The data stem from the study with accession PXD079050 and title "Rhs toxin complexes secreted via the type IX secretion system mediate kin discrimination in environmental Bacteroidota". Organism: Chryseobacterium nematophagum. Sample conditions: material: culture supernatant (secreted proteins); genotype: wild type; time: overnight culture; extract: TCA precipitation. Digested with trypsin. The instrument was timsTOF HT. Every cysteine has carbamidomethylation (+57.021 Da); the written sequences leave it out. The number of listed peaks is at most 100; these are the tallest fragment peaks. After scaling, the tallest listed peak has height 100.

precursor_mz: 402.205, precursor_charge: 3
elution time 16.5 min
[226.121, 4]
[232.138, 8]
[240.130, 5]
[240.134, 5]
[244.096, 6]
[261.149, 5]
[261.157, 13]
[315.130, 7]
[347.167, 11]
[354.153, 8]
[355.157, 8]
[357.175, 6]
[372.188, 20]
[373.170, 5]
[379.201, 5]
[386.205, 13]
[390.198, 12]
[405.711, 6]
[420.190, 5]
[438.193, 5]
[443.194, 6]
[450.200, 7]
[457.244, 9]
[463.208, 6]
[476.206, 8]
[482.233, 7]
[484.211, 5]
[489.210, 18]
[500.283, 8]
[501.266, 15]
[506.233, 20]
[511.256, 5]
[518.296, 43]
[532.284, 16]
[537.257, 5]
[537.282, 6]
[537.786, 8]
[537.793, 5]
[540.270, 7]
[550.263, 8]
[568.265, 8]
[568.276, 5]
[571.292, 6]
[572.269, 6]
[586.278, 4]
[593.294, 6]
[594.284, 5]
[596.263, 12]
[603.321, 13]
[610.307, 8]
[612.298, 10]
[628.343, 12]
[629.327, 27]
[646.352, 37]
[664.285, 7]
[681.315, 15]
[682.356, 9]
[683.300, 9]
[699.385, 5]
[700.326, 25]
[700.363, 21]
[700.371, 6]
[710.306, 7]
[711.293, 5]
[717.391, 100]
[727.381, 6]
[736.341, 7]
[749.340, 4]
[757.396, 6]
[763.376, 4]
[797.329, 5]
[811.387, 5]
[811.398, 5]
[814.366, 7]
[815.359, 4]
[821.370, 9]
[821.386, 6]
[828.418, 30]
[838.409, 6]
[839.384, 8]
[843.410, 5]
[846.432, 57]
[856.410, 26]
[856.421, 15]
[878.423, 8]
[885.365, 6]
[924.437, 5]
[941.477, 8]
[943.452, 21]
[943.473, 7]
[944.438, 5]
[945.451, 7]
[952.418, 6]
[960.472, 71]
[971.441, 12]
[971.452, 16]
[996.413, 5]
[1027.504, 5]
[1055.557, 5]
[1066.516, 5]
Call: MINEAQKENK
Certainty: confident, 99%
Share of listed intensity explained: 49%
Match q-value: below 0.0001
Protein match: Glycine zipper 2TM domain-containing protein (D1631_14620, A0A3M7LBG9)
Protein's organism: Chryseobacterium nematophagum
Measured neutral mass: 1203.593 Da
Order taken from the database: N9-K10
Interpreted peaks: 717.391 y6, 960.472 y8, 846.432 y7, 518.296 y4, 646.352 y5, 828.418 y7-H2O, 629.327 y5-NH3, 943.452 y8-NH3, 700.363 y6-NH3, 372.188 y3-H2O, 501.266 y4-NH3, 261.157 y2, 386.205 internal-QKE, 628.343 y5-H2O, 390.198 y3, 457.244 internal-EAQK, 500.283 y4-H2O, 537.786 y9^2 iso1, 315.130 internal-NEA, 537.282 y9^2, 357.175 internal-INE, 944.438 b8, 699.385 y6-H2O, 1055.557 y9-H2O, 373.170 y3-NH3